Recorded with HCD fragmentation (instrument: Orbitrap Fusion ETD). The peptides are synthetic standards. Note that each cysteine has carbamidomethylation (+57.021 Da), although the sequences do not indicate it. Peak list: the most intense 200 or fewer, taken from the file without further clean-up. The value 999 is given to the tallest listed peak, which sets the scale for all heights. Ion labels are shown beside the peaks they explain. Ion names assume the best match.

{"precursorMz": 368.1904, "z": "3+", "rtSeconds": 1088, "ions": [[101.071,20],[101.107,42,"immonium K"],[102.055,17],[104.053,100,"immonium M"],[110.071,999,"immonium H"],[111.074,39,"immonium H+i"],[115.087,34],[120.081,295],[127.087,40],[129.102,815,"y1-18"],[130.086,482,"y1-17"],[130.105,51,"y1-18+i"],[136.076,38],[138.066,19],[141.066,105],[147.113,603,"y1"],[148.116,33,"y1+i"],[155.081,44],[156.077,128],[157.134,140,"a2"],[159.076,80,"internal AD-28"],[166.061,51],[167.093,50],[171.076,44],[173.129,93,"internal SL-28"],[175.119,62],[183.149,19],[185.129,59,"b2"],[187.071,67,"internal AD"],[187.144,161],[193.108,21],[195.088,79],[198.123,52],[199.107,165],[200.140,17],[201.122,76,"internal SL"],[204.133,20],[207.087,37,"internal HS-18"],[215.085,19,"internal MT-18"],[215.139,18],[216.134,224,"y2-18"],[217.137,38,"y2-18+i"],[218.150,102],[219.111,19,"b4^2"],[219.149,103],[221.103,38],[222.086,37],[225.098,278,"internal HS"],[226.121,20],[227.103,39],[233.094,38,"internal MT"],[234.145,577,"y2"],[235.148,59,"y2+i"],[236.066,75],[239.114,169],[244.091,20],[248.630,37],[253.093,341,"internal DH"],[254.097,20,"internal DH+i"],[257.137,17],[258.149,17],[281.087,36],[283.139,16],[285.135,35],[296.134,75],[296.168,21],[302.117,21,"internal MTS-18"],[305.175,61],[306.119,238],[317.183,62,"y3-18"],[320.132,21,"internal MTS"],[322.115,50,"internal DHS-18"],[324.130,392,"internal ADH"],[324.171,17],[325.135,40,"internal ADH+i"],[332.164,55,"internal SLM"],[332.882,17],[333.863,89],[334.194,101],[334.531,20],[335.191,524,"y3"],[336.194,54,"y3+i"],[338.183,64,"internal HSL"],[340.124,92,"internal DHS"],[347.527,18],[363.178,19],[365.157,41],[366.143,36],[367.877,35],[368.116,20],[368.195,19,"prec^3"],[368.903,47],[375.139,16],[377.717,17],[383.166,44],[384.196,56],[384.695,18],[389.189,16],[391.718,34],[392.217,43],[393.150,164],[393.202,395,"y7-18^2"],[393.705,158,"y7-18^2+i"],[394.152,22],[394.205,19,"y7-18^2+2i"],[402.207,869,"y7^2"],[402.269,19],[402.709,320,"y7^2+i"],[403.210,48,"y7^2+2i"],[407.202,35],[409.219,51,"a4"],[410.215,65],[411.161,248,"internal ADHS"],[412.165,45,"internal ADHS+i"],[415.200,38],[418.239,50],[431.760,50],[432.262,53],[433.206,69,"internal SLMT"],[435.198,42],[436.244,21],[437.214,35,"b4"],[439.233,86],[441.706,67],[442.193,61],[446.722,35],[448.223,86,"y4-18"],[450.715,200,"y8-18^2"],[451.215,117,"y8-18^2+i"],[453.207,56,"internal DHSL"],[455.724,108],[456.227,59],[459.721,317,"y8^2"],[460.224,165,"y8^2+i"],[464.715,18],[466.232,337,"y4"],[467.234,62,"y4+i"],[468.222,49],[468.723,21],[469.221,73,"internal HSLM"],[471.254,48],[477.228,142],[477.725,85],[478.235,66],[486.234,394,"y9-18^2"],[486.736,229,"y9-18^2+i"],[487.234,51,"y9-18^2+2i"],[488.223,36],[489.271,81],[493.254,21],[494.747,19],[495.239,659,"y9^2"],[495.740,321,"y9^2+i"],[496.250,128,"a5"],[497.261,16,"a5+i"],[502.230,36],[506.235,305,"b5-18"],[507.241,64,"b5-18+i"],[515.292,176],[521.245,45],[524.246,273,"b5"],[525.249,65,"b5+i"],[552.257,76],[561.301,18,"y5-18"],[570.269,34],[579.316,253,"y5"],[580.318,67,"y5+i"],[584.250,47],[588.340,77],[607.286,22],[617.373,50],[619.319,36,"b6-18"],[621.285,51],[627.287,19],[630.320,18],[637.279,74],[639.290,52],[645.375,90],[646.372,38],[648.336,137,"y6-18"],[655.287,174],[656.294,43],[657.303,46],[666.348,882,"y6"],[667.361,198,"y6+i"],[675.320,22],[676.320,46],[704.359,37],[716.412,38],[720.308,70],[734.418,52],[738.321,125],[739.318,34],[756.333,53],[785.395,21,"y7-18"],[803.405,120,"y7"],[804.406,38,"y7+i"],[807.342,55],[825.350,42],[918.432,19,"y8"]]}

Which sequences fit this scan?
* IADHSLMTSK | very high, 99%